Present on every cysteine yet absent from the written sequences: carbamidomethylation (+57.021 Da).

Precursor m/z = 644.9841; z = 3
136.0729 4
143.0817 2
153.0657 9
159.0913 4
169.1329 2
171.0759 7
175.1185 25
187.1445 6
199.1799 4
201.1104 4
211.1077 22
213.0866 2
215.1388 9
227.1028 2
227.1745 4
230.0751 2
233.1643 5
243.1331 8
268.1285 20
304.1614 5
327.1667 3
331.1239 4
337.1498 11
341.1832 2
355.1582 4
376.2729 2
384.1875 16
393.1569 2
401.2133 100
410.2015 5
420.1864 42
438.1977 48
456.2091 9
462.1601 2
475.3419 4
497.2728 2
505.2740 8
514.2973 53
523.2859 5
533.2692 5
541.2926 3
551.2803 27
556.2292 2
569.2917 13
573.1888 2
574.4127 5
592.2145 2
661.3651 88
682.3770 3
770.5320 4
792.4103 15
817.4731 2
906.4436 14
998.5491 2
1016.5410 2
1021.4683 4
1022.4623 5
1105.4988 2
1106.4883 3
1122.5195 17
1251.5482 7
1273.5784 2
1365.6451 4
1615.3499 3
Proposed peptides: {"LN[Ammonia-loss]GSTILETDNMFIPER": "likely"}
Neutral mass: 1931.930 Da
Identified fragments:
- y(1)+, 175.1185
- internal-TI-CO, 187.1445
- internal-IL-CO, 199.1799
- y(3)++, 201.1104
- b(2)+, 211.1077
- internal-TI, 215.1388
- internal-PE, 227.1028
- internal-IL, 227.1745
- internal-DN, 230.0751
- internal-LE, 243.1331
- b(3)+, 268.1285
- y(2)+, 304.1614
- a(4)+, 327.1667
- internal-TDN, 331.1239
- b(4)-H2O+, 337.1498
- b(4)+, 355.1582
- y(3)-NH3+, 384.1875
- internal-NMF, 393.1569
- y(3)+, 401.2133
- b(5)-H2O+, 438.1977
- b(5)+, 456.2091
- y(4)-NH3+, 497.2728
- y(4)+, 514.2973
- a(6)+, 541.2926
- b(6)-H2O+, 551.2803
- b(6)+, 569.2917
- y(5)+, 661.3651
- b(7)+, 682.3770
- y(6)+, 792.4103
- y(7)+, 906.4436
- y(8)+, 1021.4683
- y(9)-NH3+, 1105.4988
- y(9)+, 1122.5195
- y(10)+, 1251.5482

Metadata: Source species: Sordaria macrospora. Sample details: strain: R19027 (wild type); genotype: wild type; genome: PRJNA391581; material: mycelium; time: 7 days; medium: BMM liquid medium; method: trypsin digestion, pH 8. enzyme=trypsin.